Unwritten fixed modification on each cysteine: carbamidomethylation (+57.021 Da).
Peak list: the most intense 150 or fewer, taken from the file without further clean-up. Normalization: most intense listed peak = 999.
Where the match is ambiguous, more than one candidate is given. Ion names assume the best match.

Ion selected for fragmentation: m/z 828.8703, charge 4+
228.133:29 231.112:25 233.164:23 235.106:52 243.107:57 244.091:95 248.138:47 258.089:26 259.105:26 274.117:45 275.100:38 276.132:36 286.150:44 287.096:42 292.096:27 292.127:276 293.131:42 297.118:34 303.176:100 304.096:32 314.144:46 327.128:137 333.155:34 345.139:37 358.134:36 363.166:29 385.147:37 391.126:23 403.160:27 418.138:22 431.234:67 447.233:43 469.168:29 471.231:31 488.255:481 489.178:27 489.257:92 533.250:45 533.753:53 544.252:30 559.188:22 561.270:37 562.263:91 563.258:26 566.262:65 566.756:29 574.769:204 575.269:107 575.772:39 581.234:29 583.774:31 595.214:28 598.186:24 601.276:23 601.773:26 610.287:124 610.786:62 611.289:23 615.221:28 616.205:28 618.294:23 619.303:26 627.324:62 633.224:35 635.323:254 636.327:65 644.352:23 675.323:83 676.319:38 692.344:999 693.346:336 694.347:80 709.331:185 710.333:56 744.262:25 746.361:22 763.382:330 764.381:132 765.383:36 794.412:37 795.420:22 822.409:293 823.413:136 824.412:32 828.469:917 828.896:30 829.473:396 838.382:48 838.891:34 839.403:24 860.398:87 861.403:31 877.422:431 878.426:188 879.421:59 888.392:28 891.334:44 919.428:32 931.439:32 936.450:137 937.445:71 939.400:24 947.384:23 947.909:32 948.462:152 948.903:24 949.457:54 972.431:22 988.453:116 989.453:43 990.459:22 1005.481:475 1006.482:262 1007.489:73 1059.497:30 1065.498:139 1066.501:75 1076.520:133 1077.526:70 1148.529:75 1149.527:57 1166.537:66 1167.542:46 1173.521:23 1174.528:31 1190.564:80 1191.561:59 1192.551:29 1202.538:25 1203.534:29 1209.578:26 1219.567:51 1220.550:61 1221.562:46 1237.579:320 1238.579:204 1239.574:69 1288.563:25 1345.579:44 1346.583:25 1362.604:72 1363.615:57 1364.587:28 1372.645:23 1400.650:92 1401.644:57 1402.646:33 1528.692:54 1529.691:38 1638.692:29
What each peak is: 303.176 (y2), 431.234 (y3), 488.255 (y4), 635.323 (y5), 692.344 (y6), 763.382 (y7), 877.422 (y8), 948.462 (y9), 1005.481 (y10), 1076.520 (y11), 1190.564 (y12), 1362.604 (y14), 447.233 (b4), 562.263 (b5), 709.331 (b6), 822.409 (b7), 936.450 (b8), 1065.498 (b9), 533.250 (b9(2+)), 1166.537 (b10), 583.774 (b10(2+)), 1237.579 (b11), 1400.650 (b12), 1528.692 (b13), 838.382 (b14(2+)), 286.150 (y2-NH3), 471.231 (y4-NH3), 618.294 (y5-NH3), 675.323 (y6-NH3), 746.361 (y7-NH3), 860.398 (y8-NH3), 931.439 (y9-NH3), 988.453 (y10-NH3), 1059.497 (y11-NH3), 1173.521 (y12-NH3), 1288.563 (y13-NH3), 1345.579 (y14-NH3), 947.909 (y19-H2O(2+)), 544.252 (b5-H2O), 919.428 (b8-NH3), 1148.529 (b10-H2O), 574.769 (b10-H2O(2+)), 1219.567 (b11-H2O), 1220.550 (b11-NH3), 610.287 (b11-H2O(2+)), 794.412 (a7), 1209.578 (a11), 1372.645 (a12), 228.133 (IN internal), 235.106 (AY internal), 243.107 (NAG internal), 244.091 (NE internal), 248.138 (QF-CO internal), 276.132 (QF internal), 287.096 (GDN internal), 292.127 (YQ internal), 304.096 (MGD internal), 314.144 (GQQ internal), 327.128 (NET-H2O internal), 333.155 (QFG internal), 345.139 (NET internal), 358.134 (GDNA internal), 363.166 (AYQ internal), 391.126 (SMGD internal), 418.138 (MGDN internal), 293.131 (YQ internal iso1), 489.257 (y4 iso1), 533.753 (b9(2+) iso1), 575.269 (b10-H2O(2+) iso1), 575.772 (b10-H2O(2+) iso2), 610.786 (b11-H2O(2+) iso1), 611.289 (b11-H2O(2+) iso2), 636.327 (y5 iso1), 693.346 (y6 iso1), 694.347 (y6 iso2), 710.333 (b6 iso1), 764.381 (y7 iso1), 765.383 (y7 iso2), 795.420 (a7 iso1), 823.413 (b7 iso1), 824.412 (b7 iso2), 838.891 (b14(2+) iso1), 861.403 (y8-NH3 iso1), 878.426 (y8 iso1), 937.445 (b8 iso1), 949.457 (y9 iso1), 989.453 (y10-NH3 iso1), 990.459 (y10-NH3 iso2), 1006.482 (y10 iso1), 1007.489 (y10 iso2), 1066.501 (b9 iso1), 1077.526 (y11 iso1), 1149.527 (b10-H2O iso1), 1167.542 (b10 iso1), 1174.528 (y12-NH3 iso1), 1191.561 (y12 iso1), 1221.562 (b11-NH3 iso1), 1238.579 (b11 iso1), 1239.574 (b11 iso2), 1346.583 (y14-NH3 iso1), 1363.615 (y14 iso1), 1401.644 (b12 iso1), 1402.646 (b12 iso2), 1529.691 (b13 iso1)
Ranking:
* KGNFDFINETAYQFGSMGDNAGANAGFGQQR [0.99]
Elemental formula: C143H206N42O48S; Precursor mass error: -5.1 ppm; Explained intensity: 80%; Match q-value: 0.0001; Source protein: Alginate export domain-containing protein (NITMOv2_4425, A0A0K2GIM6); Residues: 354-384; Order taken from the database: K1-F4, G15-M17, G18-D19, Q30-R31

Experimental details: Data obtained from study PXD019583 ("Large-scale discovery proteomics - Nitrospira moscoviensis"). The sample originates from Nitrospira moscoviensis. Conditions of this sample: run type: fraction series; strain: M-1; genome: NZ_CP011801.1; material: cells; medium: NOB mineral salts medium with nitrite; setting: membrane bioreactor, steady state; extract: soluble protein fraction, high pH reversed-phase fractionated; fraction: high pH fraction 7. For digestion, trypsin was used. Which instrument? Q Exactive.